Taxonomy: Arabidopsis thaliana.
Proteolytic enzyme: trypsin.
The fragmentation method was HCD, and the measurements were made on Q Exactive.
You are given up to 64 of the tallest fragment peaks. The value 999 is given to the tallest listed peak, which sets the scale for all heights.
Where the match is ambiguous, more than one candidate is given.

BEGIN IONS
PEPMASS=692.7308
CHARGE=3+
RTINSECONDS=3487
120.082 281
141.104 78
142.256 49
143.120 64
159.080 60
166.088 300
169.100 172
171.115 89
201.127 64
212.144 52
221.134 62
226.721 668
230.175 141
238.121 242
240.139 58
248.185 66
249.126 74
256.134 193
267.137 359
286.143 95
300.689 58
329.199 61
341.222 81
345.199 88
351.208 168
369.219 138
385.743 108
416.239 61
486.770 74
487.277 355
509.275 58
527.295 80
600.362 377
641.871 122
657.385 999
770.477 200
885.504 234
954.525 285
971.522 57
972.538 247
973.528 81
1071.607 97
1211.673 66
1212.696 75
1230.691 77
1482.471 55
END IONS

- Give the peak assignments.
  m/z 166.088: y(1)
m/z 267.137: y(2)
m/z 345.199: b(1)
m/z 416.239: b(2)
m/z 487.277: b(3)
m/z 600.362: b(4)
m/z 657.385: b(5)
m/z 770.477: b(6)
m/z 885.504: b(7)
m/z 972.538: b(8)
m/z 1071.607: b(9)
m/z 249.126: y(2)-H2O
m/z 954.525: b(8)-H2O
m/z 1211.673: b(11)-H2O
m/z 141.104: internal PA-CO
m/z 143.120: internal LG-CO
m/z 159.080: internal GT
m/z 169.100: internal PA
m/z 171.115: internal LG
m/z 201.127: internal TV
m/z 238.121: internal PAS-H2O
m/z 256.134: internal PAS
m/z 286.143: internal GID
m/z 369.219: internal TVPA
m/z 120.082: immonium F
m/z 230.175: cleaved tag
m/z 973.528: b(8)+i
m/z 1212.696: b(11)-H2O+i

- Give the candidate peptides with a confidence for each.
  (+229.16)-DAALGIDSVGTVPASLITF, secure, 99%

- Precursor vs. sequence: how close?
  The error is +17.0 ppm relative to the theoretical m/z of 692.7191.

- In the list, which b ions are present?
  b1, b2, b3, b4, b5, b6, b7, b8 and b9.

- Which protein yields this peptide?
  5'-methylthioadenosine nucleosidase (MTN1, Q9T0I8), residues 82 to 100 (other genes whose proteins hold it: 1).